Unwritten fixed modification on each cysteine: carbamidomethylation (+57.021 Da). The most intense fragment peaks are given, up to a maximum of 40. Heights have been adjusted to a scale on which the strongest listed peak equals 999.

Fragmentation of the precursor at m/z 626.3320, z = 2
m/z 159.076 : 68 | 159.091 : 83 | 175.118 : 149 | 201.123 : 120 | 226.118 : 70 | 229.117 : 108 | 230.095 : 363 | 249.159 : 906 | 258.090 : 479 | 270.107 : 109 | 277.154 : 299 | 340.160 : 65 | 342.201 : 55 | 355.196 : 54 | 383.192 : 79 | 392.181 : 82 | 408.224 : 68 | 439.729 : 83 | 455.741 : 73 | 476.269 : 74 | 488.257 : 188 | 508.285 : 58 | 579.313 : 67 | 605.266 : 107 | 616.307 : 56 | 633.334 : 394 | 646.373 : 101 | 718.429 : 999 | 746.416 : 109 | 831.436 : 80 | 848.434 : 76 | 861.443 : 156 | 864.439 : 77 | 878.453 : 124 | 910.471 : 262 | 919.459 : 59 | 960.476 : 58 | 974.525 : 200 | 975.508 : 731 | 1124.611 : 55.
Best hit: LYPCPLFSVR (99%)
Calculated mass: 1250.6482 Da
Precursor error: +1.0 ppm
Matched intensity: 60%
Backbone bonds with an ion: 5 of 9
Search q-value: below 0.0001
Protein: Zinc finger FYVE domain-containing protein 9 (ZFYVE9, O95405)
Protein positions: 1084-1093
Protein's organism: Homo sapiens
Observed mass: 1250.649 Da
Fragment matches:
m/z 159.076 : 68 <?> | 159.091 : 83 <?> | 175.118 : 149 <y1> | 201.123 : 120 <?> | 226.118 : 70 <?> | 229.117 : 108 <?> | 230.095 : 363 <int(PC-CO)> | 249.159 : 906 <a2> | 258.090 : 479 <int(PC)> | 270.107 : 109 <?> | 277.154 : 299 <b2> | 340.160 : 65 <?> | 342.201 : 55 <?> | 355.196 : 54 <?> | 383.192 : 79 <?> | 392.181 : 82 <?> | 408.224 : 68 <?> | 439.729 : 83 <y7 2+> | 455.741 : 73 <?> | 476.269 : 74 <?> | 488.257 : 188 <y8 2+> | 508.285 : 58 <y4> | 579.313 : 67 <?> | 605.266 : 107 <?> | 616.307 : 56 <?> | 633.334 : 394 <?> | 646.373 : 101 <?> | 718.429 : 999 <y6> | 746.416 : 109 <?> | 831.436 : 80 <?> | 848.434 : 76 <?> | 861.443 : 156 <?> | 864.439 : 77 <?> | 878.453 : 124 <y7> | 910.471 : 262 <?> | 919.459 : 59 <?> | 960.476 : 58 <?> | 974.525 : 200 <?> | 975.508 : 731 <y8> | 1124.611 : 55 <?>.

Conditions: organism=Homo sapiens. Experimental condition: strain: RPTEC/TERT1; material: renal proximal tubular epithelial cells; genotype: APEX2 only; extract: streptavidin enrichment of biotinylated proteins. Proteins were proteolysed with trypsin. Source instrument: Q Exactive.